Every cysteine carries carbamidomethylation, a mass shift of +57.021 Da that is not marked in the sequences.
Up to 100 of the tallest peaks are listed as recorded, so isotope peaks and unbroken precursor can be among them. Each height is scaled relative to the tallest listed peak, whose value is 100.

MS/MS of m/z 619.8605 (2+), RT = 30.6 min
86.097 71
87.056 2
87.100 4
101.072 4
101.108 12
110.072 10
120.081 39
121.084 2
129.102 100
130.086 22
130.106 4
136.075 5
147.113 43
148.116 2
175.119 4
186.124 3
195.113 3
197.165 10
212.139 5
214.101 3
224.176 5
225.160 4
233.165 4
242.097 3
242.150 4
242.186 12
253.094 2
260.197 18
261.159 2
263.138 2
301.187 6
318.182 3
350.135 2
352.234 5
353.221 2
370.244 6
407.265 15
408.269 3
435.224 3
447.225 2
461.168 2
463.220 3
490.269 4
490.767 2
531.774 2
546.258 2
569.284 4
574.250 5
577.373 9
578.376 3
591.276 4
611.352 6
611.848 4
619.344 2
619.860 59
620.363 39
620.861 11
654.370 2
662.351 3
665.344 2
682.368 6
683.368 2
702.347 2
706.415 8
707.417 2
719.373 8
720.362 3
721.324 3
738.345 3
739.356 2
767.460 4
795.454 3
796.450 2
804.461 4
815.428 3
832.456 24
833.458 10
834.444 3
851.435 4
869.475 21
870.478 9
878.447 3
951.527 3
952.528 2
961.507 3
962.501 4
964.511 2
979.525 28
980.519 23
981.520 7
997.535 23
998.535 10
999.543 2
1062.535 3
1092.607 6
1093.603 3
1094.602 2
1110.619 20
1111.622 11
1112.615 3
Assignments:
m/z 147.113: y1
m/z 260.197: y2
m/z 407.265: y3
m/z 577.373: y5
m/z 706.415: y6
m/z 869.475: y7
m/z 997.535: y8
m/z 1110.619: y9
m/z 242.186: b2
m/z 370.244: b3
m/z 662.351: b5
m/z 719.373: b6
m/z 832.456: b7
m/z 979.525: b8
m/z 490.269: b8(2+)
m/z 1092.607: b9
m/z 129.102: y1-H2O
m/z 130.086: y1-NH3
m/z 224.176: b2-H2O
m/z 225.160: b2-NH3
m/z 352.234: b3-H2O
m/z 353.221: b3-NH3
m/z 702.347: b6-NH3
m/z 815.428: b7-NH3
m/z 961.507: b8-H2O
m/z 962.501: b8-NH3
m/z 101.108: a1
m/z 804.461: a7
m/z 951.527: a8
m/z 611.352: parent-NH3(2+)
m/z 619.860: parent(2+)
m/z 233.165: int. IF-CO
m/z 242.150: int. LQ
m/z 261.159: int. IF
m/z 318.182: int. GIF
m/z 350.135: int. YEG
m/z 447.225: int. EGIF
m/z 463.220: int. YEGI
m/z 86.097: L/I immonium
m/z 101.072: Q immonium
m/z 120.081: F immonium
m/z 136.075: Y immonium
m/z 87.100: L/I immonium+i
m/z 121.084: F immonium+i
m/z 130.106: y1-H2O+i
m/z 148.116: y1+i
m/z 408.269: y3+i
m/z 490.767: b8(2+)+i
m/z 578.376: y5+i
m/z 620.363: parent(2+)+i
m/z 620.861: parent(2+)+2i
m/z 707.417: y6+i
m/z 833.458: b7+i
m/z 870.478: y7+i
m/z 952.528: a8+i
m/z 980.519: b8+i
m/z 981.520: b8+2i
m/z 998.535: y8+i
m/z 999.543: y8+2i
m/z 1093.603: b9+i
m/z 1094.602: b9+2i
m/z 1111.622: y9+i
Possible sequences:
#1 KLQYEGIFIK (confidence 99%)
Mass error: -0.5 ppm
Protein: Splicing factor 3A subunit 1 (SF3A1, Q15459)
Position in protein: 756-765
Species: Homo sapiens
Residues whose order the peaks leave open: none

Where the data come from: The sample analysed here came from Homo sapiens. Sample details: run type: fraction series; strain: Hep3B; material: cells; health: hepatocellular carcinoma; method: Q Exactive, data-dependent LC-MS/MS; fraction: fraction 10. Acquired with HCD fragmentation.